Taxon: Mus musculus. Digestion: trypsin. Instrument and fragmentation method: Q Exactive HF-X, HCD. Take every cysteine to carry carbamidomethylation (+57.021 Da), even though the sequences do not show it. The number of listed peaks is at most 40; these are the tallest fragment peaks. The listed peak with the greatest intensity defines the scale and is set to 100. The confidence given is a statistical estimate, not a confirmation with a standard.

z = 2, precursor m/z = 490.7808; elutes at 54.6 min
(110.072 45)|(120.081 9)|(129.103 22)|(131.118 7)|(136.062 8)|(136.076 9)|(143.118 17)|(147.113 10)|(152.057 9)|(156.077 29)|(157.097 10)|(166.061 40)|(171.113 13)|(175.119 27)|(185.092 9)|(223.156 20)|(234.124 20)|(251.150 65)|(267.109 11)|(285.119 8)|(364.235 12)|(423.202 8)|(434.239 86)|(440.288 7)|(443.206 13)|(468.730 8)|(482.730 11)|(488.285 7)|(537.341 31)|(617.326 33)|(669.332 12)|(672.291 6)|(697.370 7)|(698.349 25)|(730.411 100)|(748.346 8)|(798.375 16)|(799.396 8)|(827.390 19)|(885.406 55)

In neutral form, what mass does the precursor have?
It is 979.547 Da, since (m/z − 1.00728) × 2 gives that value.

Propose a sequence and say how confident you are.
IHLEELAR - confident, 99%

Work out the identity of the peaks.
y6 730.411; y7^2 434.239; b2 251.150; Imm-H 110.072; y5 617.326; y1 175.119; a2 223.156; b3 364.235; y4 488.285

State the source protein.
Xaa-Pro dipeptidase (Pepd, Q11136), residues 336 to 343.

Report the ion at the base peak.
m/z 730.411 is identified as y6, representing the last 6 residues (LEELAR), charge 1+.

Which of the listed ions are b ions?
b2 and b3.

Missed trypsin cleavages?
No missed cleavages.